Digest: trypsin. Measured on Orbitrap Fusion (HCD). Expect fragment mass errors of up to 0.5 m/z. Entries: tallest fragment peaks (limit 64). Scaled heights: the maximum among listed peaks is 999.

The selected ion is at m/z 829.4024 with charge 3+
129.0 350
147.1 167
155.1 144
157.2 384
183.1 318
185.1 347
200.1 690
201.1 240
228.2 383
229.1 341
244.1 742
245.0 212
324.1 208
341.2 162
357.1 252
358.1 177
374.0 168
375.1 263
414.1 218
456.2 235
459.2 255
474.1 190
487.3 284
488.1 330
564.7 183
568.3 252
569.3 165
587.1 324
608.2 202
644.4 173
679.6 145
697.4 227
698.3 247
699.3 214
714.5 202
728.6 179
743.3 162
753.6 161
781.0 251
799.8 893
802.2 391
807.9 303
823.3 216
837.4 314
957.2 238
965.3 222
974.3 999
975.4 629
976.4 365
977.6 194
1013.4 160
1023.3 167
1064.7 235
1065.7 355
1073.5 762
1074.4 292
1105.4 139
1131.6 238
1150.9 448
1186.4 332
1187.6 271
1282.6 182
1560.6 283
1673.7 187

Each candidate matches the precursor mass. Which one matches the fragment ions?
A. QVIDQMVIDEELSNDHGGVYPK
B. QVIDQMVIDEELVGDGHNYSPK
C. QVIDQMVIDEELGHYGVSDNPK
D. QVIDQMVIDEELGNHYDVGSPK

Choice B (QVIDQMVIDEELVGDGHNYSPK). Matching b and y ions: 8 for A, 13 for B, 10 for C and 9 for D.

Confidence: 99%
Fragment assignments: 974.3 [y9], 1073.5 [y10], 244.1 [y2], 200.1 [a2], 975.4 [y9 isotope], 802.2 [y7], 228.2 [b2], 129.0 [y1-H2O], 1186.4 [y11], 837.4 [y15++], 1074.4 [y10 isotope], 1187.6 [y11 isotope], 459.2 [y8++], 698.3 [b6-NH3 or b12-H2O++], 456.2 [b4], 697.4 [b6-H2O], 823.3 [parent-H2O+++], 324.1 [b3-NH3], 608.2 [y5], 1282.6 [b11-H2O], 147.1 [y1], 341.2 [b3]